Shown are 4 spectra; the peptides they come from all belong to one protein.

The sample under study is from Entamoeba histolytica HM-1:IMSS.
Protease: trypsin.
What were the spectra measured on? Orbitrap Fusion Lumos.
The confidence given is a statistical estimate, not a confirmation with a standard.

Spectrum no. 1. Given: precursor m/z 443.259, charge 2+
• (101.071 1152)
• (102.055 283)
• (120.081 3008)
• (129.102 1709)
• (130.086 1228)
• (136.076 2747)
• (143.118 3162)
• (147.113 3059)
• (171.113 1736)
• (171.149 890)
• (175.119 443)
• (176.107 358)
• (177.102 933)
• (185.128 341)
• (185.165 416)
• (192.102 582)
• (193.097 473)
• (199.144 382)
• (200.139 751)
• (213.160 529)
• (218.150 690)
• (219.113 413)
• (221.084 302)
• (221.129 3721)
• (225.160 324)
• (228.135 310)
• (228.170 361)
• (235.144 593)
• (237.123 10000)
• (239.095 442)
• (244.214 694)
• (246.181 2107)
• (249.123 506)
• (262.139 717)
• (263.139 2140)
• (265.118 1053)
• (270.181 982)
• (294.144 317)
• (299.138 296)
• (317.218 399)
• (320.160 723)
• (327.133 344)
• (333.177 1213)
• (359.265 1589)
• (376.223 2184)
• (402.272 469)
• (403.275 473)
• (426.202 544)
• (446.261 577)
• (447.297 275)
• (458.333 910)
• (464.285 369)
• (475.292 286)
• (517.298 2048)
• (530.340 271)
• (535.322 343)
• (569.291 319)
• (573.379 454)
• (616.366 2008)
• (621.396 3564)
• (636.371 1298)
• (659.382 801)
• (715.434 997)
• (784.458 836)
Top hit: TYYVLVK
Confidence: 99%
Identified fragments:
• (101.071 1152) unassigned
• (102.055 283) unassigned
• (120.081 3008) unassigned
• (129.102 1709) y1-H2O
• (130.086 1228) y1-NH3
• (136.076 2747) immonium Y
• (143.118 3162) unassigned
• (147.113 3059) y1
• (171.113 1736) unassigned
• (171.149 890) unassigned
• (175.119 443) unassigned
• (176.107 358) unassigned
• (177.102 933) unassigned
• (185.128 341) unassigned
• (185.165 416) unassigned
• (192.102 582) unassigned
• (193.097 473) unassigned
• (199.144 382) unassigned
• (200.139 751) unassigned
• (213.160 529) unassigned
• (218.150 690) unassigned
• (219.113 413) unassigned
• (221.084 302) unassigned
• (221.129 3721) unassigned
• (225.160 324) unassigned
• (228.135 310) unassigned
• (228.170 361) y2-H2O
• (235.144 593) unassigned
• (237.123 10000) a2
• (239.095 442) unassigned
• (244.214 694) unassigned
• (246.181 2107) y2
• (249.123 506) unassigned
• (262.139 717) unassigned
• (263.139 2140) unassigned
• (265.118 1053) b2
• (270.181 982) unassigned
• (294.144 317) unassigned
• (299.138 296) unassigned
• (317.218 399) unassigned
• (320.160 723) unassigned
• (327.133 344) unassigned
• (333.177 1213) unassigned
• (359.265 1589) y3
• (376.223 2184) int(YVL)
• (402.272 469) unassigned
• (403.275 473) unassigned
• (426.202 544) int(YYV)
• (446.261 577) unassigned
• (447.297 275) unassigned
• (458.333 910) y4
• (464.285 369) unassigned
• (475.292 286) int(YVLV)
• (517.298 2048) unassigned
• (530.340 271) unassigned
• (535.322 343) unassigned
• (569.291 319) unassigned
• (573.379 454) unassigned
• (616.366 2008) unassigned
• (621.396 3564) y5
• (636.371 1298) unassigned
• (659.382 801) unassigned
• (715.434 997) unassigned
• (784.458 836) y6

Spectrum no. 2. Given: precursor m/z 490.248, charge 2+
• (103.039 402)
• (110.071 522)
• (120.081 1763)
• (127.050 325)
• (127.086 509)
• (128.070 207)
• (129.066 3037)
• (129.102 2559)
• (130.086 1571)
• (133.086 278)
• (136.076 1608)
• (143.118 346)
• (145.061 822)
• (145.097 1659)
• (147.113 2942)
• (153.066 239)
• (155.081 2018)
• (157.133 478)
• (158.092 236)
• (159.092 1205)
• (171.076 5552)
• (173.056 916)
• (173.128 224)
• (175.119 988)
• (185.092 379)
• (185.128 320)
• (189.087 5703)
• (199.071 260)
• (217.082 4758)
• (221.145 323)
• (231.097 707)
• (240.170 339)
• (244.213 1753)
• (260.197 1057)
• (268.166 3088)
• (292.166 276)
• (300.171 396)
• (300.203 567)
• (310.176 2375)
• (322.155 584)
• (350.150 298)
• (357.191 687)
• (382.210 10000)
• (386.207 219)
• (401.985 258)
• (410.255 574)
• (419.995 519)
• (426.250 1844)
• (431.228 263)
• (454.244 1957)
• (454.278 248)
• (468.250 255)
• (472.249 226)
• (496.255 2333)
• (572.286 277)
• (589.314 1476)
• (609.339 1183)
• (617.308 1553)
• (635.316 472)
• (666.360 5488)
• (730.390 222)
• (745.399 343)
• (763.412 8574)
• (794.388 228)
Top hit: TDPGLWYK
Confidence: 99%
Identified fragments:
• (103.039 402) unassigned
• (110.071 522) unassigned
• (120.081 1763) unassigned
• (127.050 325) unassigned
• (127.086 509) int(PG-CO)
• (128.070 207) unassigned
• (129.066 3037) unassigned
• (129.102 2559) y1-H2O
• (130.086 1571) y1-NH3
• (133.086 278) unassigned
• (136.076 1608) immonium Y
• (143.118 346) unassigned
• (145.061 822) unassigned
• (145.097 1659) unassigned
• (147.113 2942) y1
• (153.066 239) unassigned
• (155.081 2018) int(PG)
• (157.133 478) unassigned
• (158.092 236) unassigned
• (159.092 1205) immonium W
• (171.076 5552) unassigned
• (173.056 916) unassigned
• (173.128 224) unassigned
• (175.119 988) unassigned
• (185.092 379) unassigned
• (185.128 320) unassigned
• (189.087 5703) a2
• (199.071 260) b2-H2O
• (217.082 4758) b2
• (221.145 323) unassigned
• (231.097 707) unassigned
• (240.170 339) unassigned
• (244.213 1753) unassigned
• (260.197 1057) unassigned
• (268.166 3088) int(PGL)
• (292.166 276) y2-H2O
• (300.171 396) int(LW)
• (300.203 567) unassigned
• (310.176 2375) y2
• (322.155 584) int(WY-CO)
• (350.150 298) int(WY)
• (357.191 687) int(GLW)
• (382.210 10000) y6 2+
• (386.207 219) unassigned
• (401.985 258) unassigned
• (410.255 574) unassigned
• (419.995 519) unassigned
• (426.250 1844) unassigned
• (431.228 263) unassigned
• (454.244 1957) int(PGLW)
• (454.278 248) unassigned
• (468.250 255) unassigned
• (472.249 226) unassigned
• (496.255 2333) y3
• (572.286 277) unassigned
• (589.314 1476) unassigned
• (609.339 1183) y4
• (617.308 1553) int(PGLWY)
• (635.316 472) unassigned
• (666.360 5488) y5
• (730.390 222) unassigned
• (745.399 343) unassigned
• (763.412 8574) y6
• (794.388 228) unassigned

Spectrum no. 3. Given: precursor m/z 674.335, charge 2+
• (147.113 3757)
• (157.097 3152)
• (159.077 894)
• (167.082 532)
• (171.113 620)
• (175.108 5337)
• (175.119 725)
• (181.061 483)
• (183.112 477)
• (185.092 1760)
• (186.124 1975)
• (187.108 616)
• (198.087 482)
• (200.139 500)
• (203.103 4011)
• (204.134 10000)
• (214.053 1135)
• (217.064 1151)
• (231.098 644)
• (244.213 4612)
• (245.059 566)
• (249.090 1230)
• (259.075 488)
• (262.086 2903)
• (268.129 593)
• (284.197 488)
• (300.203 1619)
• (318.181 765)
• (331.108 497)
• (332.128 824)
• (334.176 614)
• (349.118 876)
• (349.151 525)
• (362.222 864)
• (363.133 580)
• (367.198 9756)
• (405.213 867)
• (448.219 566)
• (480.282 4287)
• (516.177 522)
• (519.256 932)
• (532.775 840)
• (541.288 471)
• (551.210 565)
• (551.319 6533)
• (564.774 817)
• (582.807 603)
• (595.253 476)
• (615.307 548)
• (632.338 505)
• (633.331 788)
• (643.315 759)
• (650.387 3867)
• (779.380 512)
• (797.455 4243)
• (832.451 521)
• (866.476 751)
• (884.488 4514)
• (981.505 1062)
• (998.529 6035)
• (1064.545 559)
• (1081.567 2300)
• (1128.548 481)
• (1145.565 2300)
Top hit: TTM(+15.99)NSFVALYGK
Confidence: 99%
Identified fragments:
• (147.113 3757) y1
• (157.097 3152) unassigned
• (159.077 894) unassigned
• (167.082 532) unassigned
• (171.113 620) int(VA)
• (175.108 5337) a2
• (175.119 725) unassigned
• (181.061 483) unassigned
• (183.112 477) unassigned
• (185.092 1760) b2-H2O
• (186.124 1975) y2-H2O
• (187.108 616) y2-NH3
• (198.087 482) unassigned
• (200.139 500) unassigned
• (203.103 4011) b2
• (204.134 10000) y2
• (214.053 1135) unassigned
• (217.064 1151) unassigned
• (231.098 644) unassigned
• (244.213 4612) unassigned
• (245.059 566) unassigned
• (249.090 1230) int(TM(+15.99))
• (259.075 488) unassigned
• (262.086 2903) int(M(+15.99)N)
• (268.129 593) unassigned
• (284.197 488) int(VAL)
• (300.203 1619) unassigned
• (318.181 765) int(FVA)
• (331.108 497) int(M(+15.99)NS-H2O)
• (332.128 824) b3-H2O
• (334.176 614) int(SFV)
• (349.118 876) int(M(+15.99)NS)
• (349.151 525) int(NSF)
• (362.222 864) unassigned
• (363.133 580) int(TM(+15.99)N)
• (367.198 9756) y3
• (405.213 867) int(SFVA)
• (448.219 566) int(NSFV)
• (480.282 4287) y4
• (516.177 522) unassigned
• (519.256 932) unassigned
• (532.775 840) unassigned
• (541.288 471) unassigned
• (551.210 565) b5
• (551.319 6533) y5
• (564.774 817) y10-NH3 2+
• (582.807 603) unassigned
• (595.253 476) unassigned
• (615.307 548) unassigned
• (632.338 505) unassigned
• (633.331 788) unassigned
• (643.315 759) unassigned
• (650.387 3867) y6
• (779.380 512) unassigned
• (797.455 4243) y7
• (832.451 521) unassigned
• (866.476 751) y8-H2O
• (884.488 4514) y8
• (981.505 1062) y9-NH3
• (998.529 6035) y9
• (1064.545 559) unassigned
• (1081.567 2300) y10-CH4SO
• (1128.548 481) y10-NH3
• (1145.565 2300) y10

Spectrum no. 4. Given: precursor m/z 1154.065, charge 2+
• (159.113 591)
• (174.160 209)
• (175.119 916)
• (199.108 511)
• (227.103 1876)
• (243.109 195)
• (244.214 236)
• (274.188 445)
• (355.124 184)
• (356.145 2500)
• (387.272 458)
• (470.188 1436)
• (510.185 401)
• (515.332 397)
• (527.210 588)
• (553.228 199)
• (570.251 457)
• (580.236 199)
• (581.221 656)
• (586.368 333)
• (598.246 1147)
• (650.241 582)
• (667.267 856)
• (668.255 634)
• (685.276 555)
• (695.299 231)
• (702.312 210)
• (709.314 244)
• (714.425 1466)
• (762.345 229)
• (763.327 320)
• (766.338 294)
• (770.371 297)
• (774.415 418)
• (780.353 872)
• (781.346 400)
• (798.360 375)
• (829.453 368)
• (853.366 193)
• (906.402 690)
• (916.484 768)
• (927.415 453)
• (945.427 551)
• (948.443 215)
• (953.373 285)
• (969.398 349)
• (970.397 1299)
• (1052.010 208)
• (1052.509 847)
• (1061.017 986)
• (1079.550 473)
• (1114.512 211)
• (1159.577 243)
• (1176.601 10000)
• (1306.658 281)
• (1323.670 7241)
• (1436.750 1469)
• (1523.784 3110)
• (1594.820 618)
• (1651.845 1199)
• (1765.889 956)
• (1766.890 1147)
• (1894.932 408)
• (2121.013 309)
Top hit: SVPEENGASIFPYSDQAQIVR
Confidence: 99%
Identified fragments:
• (159.113 591) a2
• (174.160 209) unassigned
• (175.119 916) y1
• (199.108 511) int(PE-CO)
• (227.103 1876) int(PE)
• (243.109 195) int(NGA)
• (244.214 236) unassigned
• (274.188 445) y2
• (355.124 184) unassigned
• (356.145 2500) int(PEE)
• (387.272 458) y3
• (470.188 1436) int(PEEN)
• (510.185 401) unassigned
• (515.332 397) y4
• (527.210 588) int(PEENG)
• (553.228 199) unassigned
• (570.251 457) unassigned
• (580.236 199) unassigned
• (581.221 656) unassigned
• (586.368 333) y5
• (598.246 1147) int(PEENGA)
• (650.241 582) unassigned
• (667.267 856) unassigned
• (668.255 634) unassigned
• (685.276 555) unassigned
• (695.299 231) b7-H2O
• (702.312 210) unassigned
• (709.314 244) unassigned
• (714.425 1466) y6
• (762.345 229) unassigned
• (763.327 320) unassigned
• (766.338 294) b8-H2O
• (770.371 297) unassigned
• (774.415 418) unassigned
• (780.353 872) unassigned
• (781.346 400) unassigned
• (798.360 375) unassigned
• (829.453 368) y7
• (853.366 193) b9-H2O
• (906.402 690) unassigned
• (916.484 768) y8
• (927.415 453) unassigned
• (945.427 551) unassigned
• (948.443 215) unassigned
• (953.373 285) unassigned
• (969.398 349) unassigned
• (970.397 1299) unassigned
• (1052.010 208) y19-H2O 2+
• (1052.509 847) y19-NH3 2+
• (1061.017 986) y19 2+
• (1079.550 473) y9
• (1114.512 211) b11-NH3
• (1159.577 243) y10-NH3
• (1176.601 10000) y10
• (1306.658 281) unassigned
• (1323.670 7241) y11
• (1436.750 1469) y12
• (1523.784 3110) y13
• (1594.820 618) y14
• (1651.845 1199) y15
• (1765.889 956) y16
• (1766.890 1147) y16 iso1
• (1894.932 408) y17
• (2121.013 309) y19

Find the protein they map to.
Uncharacterized protein (EHI_059830, C4M342).

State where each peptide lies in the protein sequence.
TYYVLVK (129-135), SVPEENGASIFPYSDQAQIVR (166-186), TDPGLWYK (470-477), TTMNSFVALYGK (755-766).

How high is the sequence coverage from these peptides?
Residues covered: 48; residues in the protein: 904; coverage: 5%.